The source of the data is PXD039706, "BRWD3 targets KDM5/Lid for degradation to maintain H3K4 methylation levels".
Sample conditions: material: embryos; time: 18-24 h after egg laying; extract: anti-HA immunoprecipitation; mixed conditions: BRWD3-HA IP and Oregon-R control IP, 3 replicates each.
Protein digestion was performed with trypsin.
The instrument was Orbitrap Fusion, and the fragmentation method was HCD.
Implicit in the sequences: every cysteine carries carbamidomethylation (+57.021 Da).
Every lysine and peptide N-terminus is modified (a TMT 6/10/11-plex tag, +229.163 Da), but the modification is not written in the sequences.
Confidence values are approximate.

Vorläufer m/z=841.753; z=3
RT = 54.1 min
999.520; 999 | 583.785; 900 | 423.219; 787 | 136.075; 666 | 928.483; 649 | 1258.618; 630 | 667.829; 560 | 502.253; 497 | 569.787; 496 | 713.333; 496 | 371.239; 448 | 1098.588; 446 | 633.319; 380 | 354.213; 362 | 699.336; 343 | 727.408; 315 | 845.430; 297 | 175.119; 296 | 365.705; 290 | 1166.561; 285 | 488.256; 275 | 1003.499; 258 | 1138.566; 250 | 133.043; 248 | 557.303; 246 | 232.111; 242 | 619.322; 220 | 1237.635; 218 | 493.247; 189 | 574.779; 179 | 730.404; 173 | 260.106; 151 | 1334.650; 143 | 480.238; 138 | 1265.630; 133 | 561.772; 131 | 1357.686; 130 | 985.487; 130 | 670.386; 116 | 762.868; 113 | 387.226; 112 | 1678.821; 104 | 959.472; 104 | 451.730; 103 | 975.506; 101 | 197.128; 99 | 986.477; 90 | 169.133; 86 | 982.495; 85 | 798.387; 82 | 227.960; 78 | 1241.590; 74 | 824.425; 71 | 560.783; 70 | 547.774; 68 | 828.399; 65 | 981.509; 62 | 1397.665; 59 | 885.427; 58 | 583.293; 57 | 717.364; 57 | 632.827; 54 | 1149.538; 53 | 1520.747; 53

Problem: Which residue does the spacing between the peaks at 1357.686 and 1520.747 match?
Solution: Delta = 163.061; match: tyrosine (Y) (residue mass 163.063).

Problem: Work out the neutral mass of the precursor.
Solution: First m/z − 1.00728, then × 3: 2522.237 Da.

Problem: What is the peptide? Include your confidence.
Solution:
1) RQTDDGTYVCVASNGLGEPVR | confident, 99%

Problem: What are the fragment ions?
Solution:
m/z 133.04: Imm-C(cam)
m/z 136.08: Imm-Y
m/z 169.13: int PV-CO
m/z 175.12: y1
m/z 197.13: int PV
m/z 232.11: int VC-CO
m/z 260.11: int VC
m/z 354.21: y3-NH3
m/z 365.71: b4++
m/z 371.24: y3
m/z 423.22: b5++
m/z 451.73: b6++
m/z 493.25: b7-H2O++
m/z 502.25: b7++
m/z 557.30: y5
m/z 574.78: b8-H2O++
m/z 583.79: b8++
m/z 633.32: b9++
m/z 670.39: y6
m/z 713.33: b10++
m/z 727.41: y7
m/z 730.40: b4
m/z 762.87: b11++
m/z 798.39: b12++
m/z 824.43: y8-NH3
m/z 828.40: b5-NH3
m/z 845.43: b5
m/z 885.43: b6-NH3
m/z 928.48: y9
m/z 975.51: a7
m/z 981.51: y10-H2O
m/z 982.50: y10-NH3
m/z 985.49: b7-H2O
m/z 986.48: b7-NH3
m/z 999.52: y10
m/z 1003.50: b7
m/z 1098.59: y11
m/z 1138.57: a8
m/z 1149.54: b8-NH3
m/z 1166.56: b8
m/z 1237.64: a9
m/z 1241.59: y12-NH3
m/z 1258.62: y12
m/z 1265.63: b9
m/z 1357.69: y13
m/z 1520.75: y14
m/z 1678.82: y16

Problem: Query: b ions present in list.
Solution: b4, b5, b6, b7, b8, b9, b10, b11 and b12.

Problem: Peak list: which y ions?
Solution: y1, y3, y5, y6, y7, y9, y10, y11, y12, y13, y14 and y16.